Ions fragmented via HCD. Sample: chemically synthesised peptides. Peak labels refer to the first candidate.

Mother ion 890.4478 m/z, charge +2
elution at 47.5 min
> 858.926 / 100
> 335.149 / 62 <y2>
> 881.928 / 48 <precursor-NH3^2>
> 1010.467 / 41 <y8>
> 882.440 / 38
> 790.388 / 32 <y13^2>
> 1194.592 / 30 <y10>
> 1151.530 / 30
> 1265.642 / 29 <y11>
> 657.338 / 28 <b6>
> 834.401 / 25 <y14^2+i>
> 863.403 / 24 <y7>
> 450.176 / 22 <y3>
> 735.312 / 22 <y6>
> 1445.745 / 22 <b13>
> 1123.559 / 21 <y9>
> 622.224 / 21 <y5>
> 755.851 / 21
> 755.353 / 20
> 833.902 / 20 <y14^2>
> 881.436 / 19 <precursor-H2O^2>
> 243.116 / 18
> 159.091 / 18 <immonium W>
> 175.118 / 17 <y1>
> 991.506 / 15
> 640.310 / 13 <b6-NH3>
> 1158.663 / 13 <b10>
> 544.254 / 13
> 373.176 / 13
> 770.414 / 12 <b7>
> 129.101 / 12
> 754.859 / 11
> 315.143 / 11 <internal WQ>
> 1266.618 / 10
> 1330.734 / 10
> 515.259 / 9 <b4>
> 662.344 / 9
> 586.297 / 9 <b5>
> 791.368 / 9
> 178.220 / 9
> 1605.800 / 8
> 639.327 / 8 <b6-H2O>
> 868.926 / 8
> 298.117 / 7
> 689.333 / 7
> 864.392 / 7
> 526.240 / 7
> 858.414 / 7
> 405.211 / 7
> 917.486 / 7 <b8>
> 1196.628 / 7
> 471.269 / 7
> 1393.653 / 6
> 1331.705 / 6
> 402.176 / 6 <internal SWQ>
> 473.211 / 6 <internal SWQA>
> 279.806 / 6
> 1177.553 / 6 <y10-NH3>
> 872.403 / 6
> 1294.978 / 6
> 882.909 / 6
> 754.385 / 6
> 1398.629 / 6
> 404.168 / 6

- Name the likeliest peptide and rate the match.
  * ISWQAAIFKLGDDC[Carbamidomethyl]R 99%